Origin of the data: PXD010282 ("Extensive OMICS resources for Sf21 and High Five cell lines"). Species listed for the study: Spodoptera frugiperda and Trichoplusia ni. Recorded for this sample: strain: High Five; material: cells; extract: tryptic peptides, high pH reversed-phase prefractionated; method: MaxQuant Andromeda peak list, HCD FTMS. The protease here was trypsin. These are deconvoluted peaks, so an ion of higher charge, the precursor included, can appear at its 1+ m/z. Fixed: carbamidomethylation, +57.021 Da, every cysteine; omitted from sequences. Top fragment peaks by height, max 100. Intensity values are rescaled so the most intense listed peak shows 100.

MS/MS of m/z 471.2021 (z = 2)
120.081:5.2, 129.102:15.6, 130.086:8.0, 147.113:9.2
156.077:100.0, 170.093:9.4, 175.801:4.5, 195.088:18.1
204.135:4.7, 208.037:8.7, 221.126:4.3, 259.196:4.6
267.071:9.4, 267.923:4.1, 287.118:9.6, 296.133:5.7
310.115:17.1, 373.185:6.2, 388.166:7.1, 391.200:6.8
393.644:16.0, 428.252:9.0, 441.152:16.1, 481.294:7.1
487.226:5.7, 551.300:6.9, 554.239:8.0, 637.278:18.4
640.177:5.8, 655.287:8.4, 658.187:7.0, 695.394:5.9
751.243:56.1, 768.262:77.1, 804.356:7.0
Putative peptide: HGDMLTMH
Match confidence: 0.99
Mass error: +0.1 ppm; Bond coverage: 6 of 7; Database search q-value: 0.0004; Measured neutral mass: 940.390 Da; Peptide ends: one end was not made by the enzyme; Order not shown by the fragments: H1-G2
Identified fragments: y1 (156.077) | b2 (195.088) | y2 (287.118) | b3 (310.115) | y3 (388.166) | b4 (441.152) | b5 (554.239) | b6-H2O (637.278) | b6 (655.287)